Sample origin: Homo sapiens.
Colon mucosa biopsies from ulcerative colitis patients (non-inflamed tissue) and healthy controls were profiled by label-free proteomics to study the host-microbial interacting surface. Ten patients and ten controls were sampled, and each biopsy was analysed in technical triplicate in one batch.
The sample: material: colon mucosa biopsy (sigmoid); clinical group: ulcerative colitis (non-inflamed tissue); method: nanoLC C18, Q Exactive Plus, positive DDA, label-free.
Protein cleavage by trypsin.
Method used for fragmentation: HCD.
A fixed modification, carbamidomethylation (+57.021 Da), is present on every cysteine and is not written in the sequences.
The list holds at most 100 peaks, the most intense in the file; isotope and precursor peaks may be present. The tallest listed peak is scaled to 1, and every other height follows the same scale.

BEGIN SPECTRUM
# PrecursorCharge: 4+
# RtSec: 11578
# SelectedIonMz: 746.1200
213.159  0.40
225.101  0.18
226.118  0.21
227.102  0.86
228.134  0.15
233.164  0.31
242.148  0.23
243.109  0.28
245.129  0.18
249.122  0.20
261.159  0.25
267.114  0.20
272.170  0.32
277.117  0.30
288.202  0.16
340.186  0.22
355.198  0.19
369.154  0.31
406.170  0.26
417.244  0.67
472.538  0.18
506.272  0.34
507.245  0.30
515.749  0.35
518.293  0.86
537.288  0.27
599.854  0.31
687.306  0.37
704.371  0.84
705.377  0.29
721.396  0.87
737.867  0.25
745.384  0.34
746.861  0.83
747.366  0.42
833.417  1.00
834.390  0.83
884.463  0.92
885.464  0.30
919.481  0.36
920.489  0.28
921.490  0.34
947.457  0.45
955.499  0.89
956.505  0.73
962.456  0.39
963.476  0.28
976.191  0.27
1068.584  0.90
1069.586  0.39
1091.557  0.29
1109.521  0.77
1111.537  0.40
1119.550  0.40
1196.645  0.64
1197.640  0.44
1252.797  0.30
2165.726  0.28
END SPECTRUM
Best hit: NTGREEFLTAFLQN[Deamidated]YQLAYSKAYPR [0.75]; else NTGREEFLTAFLQ[Deamidated]NYQLAYSKAYPR [0.10]; else NTGREEFLTAFLQNYQ[Deamidated]LAYSKAYPR [0.05]; else NTGREEFLTAFLQNYQLAYSKAYPR as its M+1 isotope [0.05]
Source protein: IgGFc-binding protein (FCGBP, Q9Y6R7); Protein's organism: Homo sapiens
Annotation, taking the likeliest candidate: 233.164 (int. FL-CO); 242.148 (int. LQ); 249.122 (int. EF-CO); 261.159 (int. FL); 272.170 (y2); 277.117 (int. EF); 506.272 (y4); 515.749 (b9-H2O(2+)); 687.306 (b6); 704.371 (y6-NH3); 705.377 (y6-NH3 isotope); 721.396 (y6); 737.867 (y12(2+)); 884.463 (y7); 885.464 (y7 isotope); 947.457 (b8); 955.499 (y8); 956.505 (y8 isotope); 1068.584 (y9); 1069.586 (y9 isotope); 1119.550 (b10); 1196.645 (y10); 1197.640 (y10 isotope)